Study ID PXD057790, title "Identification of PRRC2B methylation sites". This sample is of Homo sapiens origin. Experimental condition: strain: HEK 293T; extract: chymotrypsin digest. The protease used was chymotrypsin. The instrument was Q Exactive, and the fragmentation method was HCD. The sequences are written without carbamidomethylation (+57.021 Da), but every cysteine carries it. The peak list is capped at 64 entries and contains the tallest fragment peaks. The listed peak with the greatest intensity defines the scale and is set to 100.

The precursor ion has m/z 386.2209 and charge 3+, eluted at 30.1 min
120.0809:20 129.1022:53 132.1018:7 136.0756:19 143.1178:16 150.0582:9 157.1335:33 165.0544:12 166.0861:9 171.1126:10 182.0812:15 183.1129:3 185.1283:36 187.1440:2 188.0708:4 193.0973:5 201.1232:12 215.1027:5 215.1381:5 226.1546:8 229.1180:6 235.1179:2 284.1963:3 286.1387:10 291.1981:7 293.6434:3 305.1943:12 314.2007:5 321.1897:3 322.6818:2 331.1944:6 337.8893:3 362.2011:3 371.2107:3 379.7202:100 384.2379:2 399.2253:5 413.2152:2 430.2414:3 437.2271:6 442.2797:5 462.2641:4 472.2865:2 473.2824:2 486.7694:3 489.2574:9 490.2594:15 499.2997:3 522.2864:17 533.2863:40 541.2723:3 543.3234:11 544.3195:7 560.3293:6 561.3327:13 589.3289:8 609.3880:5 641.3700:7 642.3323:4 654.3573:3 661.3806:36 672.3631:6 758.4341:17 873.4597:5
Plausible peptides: {"LAVDPKGRAVM": "99%"}
Modifications: none
Calculated mass: 1155.6434 Da
Precursor mass error: -2.2 ppm
Matched intensity: 52%
Backbone bonds with an ion: 7 of 10
Species: Homo sapiens
Precursor neutral mass: 1155.641 Da
Peptide ends: one end was not made by the enzyme
Identified fragments:
- int. AV-CO, 143.1178
- y(1)+, 150.0582
- a(2)+, 157.1335
- int. AV, 171.1126
- b(2)+, 185.1283
- int. VD, 215.1027
- int. PK, 226.1546
- b(3)+, 284.1963
- int. AVD, 286.1387
- y(6)-NH3++, 322.6818
- y(6)++, 331.1944
- y(7)-NH3++, 371.2107
- y(7)++, 379.7202
- int. GRAV, 384.2379
- b(4)+, 399.2253
- y(9)++, 486.7694
- y(10)++, 522.2864
- y(5)+, 533.2863
- y(6)+, 661.3806
- y(7)+, 758.4341
- y(8)+, 873.4597